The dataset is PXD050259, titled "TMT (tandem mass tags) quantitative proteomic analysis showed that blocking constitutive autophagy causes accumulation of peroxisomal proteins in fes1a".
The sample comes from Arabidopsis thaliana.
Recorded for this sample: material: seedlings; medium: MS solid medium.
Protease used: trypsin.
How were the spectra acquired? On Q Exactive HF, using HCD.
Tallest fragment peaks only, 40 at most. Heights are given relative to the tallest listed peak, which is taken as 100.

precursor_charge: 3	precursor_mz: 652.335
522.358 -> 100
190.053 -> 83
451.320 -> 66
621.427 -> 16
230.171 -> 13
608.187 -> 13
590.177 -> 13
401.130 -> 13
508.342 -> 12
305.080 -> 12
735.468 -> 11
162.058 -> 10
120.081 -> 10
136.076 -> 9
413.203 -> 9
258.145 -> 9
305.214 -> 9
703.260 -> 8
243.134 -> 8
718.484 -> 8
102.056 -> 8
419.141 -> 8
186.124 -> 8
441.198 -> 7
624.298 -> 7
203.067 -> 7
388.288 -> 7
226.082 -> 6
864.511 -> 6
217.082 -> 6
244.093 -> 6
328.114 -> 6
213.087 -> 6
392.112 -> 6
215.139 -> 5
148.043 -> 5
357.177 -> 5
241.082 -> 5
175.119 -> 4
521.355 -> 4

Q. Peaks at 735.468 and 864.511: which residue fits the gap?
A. Subtraction gives 129.043, which matches the residue mass of glutamate (E) (129.043).

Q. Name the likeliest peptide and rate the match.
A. (ac)-M(ox)DSDTLSGLLENVAK(tmtpro) (confidence 99%)

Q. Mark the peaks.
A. imm. E (102.056), a(1) (162.058), b(1) (190.053), internal DS (203.067), internal TL (215.139), internal DT (217.082), internal EN-H2O (226.082), b(2)-CH4SO (241.082), internal LE (243.134), internal EN (244.093), internal LSG (258.145), b(2) (305.080), whole tag (305.214), b(3)-CH4SO (328.114), internal LEN (357.177), b(3) (392.112), internal DSDT (419.141), y(1) (451.320), y(2) (522.358), b(5)-H2O (590.177), b(5) (608.187), y(3) (621.427), b(6)-H2O (703.260), y(4) (735.468), y(5) (864.511)

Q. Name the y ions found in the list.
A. y1, y2, y3, y4 and y5.

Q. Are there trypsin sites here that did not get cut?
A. No site was missed.